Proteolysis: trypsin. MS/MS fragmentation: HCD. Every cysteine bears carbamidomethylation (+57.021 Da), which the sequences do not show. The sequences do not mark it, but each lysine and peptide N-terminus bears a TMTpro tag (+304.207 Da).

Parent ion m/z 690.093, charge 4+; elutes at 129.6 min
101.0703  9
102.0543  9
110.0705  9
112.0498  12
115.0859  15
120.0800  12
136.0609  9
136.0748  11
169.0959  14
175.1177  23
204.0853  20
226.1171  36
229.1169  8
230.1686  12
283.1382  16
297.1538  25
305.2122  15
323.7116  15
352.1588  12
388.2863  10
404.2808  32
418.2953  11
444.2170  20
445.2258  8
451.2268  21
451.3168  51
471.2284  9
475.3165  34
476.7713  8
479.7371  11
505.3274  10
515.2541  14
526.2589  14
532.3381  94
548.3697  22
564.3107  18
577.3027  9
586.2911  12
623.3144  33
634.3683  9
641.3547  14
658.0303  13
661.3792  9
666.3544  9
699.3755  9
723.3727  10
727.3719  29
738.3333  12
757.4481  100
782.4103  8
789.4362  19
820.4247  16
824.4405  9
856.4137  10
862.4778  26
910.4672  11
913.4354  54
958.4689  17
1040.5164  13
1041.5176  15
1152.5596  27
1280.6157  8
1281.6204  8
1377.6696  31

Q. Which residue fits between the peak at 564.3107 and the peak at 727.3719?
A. The match is tyrosine (Y): gap 163.0612, residue mass 163.0633.

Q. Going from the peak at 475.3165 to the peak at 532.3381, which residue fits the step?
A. Between the peaks lies a gap of 57.0216, matching glycine (G), for which the residue mass is 57.0215.

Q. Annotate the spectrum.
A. 175.1177 (y1+), 451.2268 (y3+), 226.1171 (y3++), 564.3107 (y4+), 727.3719 (y5+), 856.4137 (y6+), 913.4354 (y7+), 738.3333 (y12++), 404.2808 (b1+), 475.3165 (b2+), 532.3381 (b3+), 757.4481 (b5+), 1152.5596 (y10-H3PO4+), 1280.6157 (y11-H3PO4+), 1377.6696 (y12-H3PO4+), 169.0959 (PA internal), 283.1382 (GPQ internal), 297.1538 (QPA internal), 526.2589 (PAQTGA internal), 623.3144 (PQPAQT internal), 101.0703 (Q immonium), 102.0543 (E immonium), 120.0800 (F immonium), 136.0748 (Y immonium), 305.2122 (tag ion), 1281.6204 (y11-H3PO4+ isotope)

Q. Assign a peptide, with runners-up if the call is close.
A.
  VAGPQPAQTGAPQGS(ph)LGEYLFER (0.98)

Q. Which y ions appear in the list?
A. y1, y3, y4, y5, y6, y7 and y12.

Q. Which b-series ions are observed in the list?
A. b1, b2, b3 and b5.

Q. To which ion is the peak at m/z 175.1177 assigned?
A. m/z 175.1177 represents y1+, namely the last residue (R), charge 1+.

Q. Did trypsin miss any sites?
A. There are none.